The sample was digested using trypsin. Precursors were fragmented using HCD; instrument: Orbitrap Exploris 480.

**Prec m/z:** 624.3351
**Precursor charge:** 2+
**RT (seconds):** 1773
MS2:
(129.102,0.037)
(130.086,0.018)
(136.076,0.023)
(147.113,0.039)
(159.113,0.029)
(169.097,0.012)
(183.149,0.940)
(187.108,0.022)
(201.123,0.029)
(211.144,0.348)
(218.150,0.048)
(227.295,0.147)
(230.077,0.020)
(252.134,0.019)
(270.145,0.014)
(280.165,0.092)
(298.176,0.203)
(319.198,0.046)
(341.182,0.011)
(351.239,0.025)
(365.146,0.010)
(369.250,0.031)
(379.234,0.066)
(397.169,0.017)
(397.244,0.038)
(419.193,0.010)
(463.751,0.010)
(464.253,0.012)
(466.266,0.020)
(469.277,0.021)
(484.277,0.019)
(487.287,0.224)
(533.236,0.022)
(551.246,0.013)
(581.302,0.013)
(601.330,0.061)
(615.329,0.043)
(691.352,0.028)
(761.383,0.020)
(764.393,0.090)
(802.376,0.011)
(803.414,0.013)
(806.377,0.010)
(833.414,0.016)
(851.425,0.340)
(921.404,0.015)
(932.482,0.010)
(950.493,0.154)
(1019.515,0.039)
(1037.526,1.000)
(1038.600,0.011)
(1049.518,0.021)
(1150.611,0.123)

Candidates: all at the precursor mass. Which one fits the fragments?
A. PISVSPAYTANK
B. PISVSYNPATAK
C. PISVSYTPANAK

PISVSYNPATAK, labeled B.

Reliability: confident
Peak assignments: 129.10 [y1-H2O+]; 130.09 [y1-NH3+]; 136.08 [immonium Y]; 147.11 [y1+]; 159.11 [int SV-CO]; 169.10 [int PA]; 183.15 [a2+]; 187.11 [int SV]; 201.12 [y2-NH3+]; 211.14 [b2+]; 218.15 [y2+]; 252.13 [int PAT-H2O]; 270.15 [int PAT]; 280.17 [b3-H2O+]; 298.18 [b3+]; 319.20 [y3+]; 341.18 [int PATA]; 365.15 [int SYN]; 369.25 [a4+]; 379.23 [b4-H2O+]; 397.24 [b4+]; 466.27 [b5-H2O+]; 469.28 [y5-H2O+]; 484.28 [b5+]; 487.29 [y5+]; 601.33 [y6+]; 615.33 [prec-H2O++]; 761.38 [b7+]; 764.39 [y7+]; 833.41 [y8-H2O+]; 851.43 [y8+]; 932.48 [y9-H2O+]; 950.49 [y9+]; 1019.52 [y10-H2O+]; 1037.53 [y10+]; 1150.61 [y11+]